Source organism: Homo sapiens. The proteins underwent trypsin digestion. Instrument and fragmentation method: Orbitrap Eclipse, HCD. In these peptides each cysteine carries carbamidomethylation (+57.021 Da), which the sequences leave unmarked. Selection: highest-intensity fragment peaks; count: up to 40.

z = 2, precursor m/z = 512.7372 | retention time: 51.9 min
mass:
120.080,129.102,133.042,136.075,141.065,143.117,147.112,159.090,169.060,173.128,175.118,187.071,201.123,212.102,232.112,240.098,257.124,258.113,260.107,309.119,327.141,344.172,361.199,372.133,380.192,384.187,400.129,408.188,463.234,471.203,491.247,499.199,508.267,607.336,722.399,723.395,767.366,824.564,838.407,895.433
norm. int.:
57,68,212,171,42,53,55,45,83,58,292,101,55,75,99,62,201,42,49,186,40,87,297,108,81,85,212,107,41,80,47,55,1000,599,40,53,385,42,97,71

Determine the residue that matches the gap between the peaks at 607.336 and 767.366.
Difference 160.030, in line with cysteine (C) with carbamidomethylation (residue mass 160.031).

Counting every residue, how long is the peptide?
A total of 8 residues.

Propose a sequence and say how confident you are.
EGACVFWR (0.99)

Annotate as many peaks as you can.
508.267: y3, 607.336: y4, 767.366: y5, 361.199: y2, 175.118: y1, 400.129: b4-18, 133.042: immonium C(cam), 187.071: b2, 232.112: internal-CV-28, 838.407: y6, 344.172: y2-17, 384.187: y5^2, 169.060: b2-18, 895.433: y7, 240.098: b3-18, 120.080: immonium F, 499.199: b5-18, 260.107: internal-CV, 491.247: y3-17, 159.090: immonium W

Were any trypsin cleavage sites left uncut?
It has none.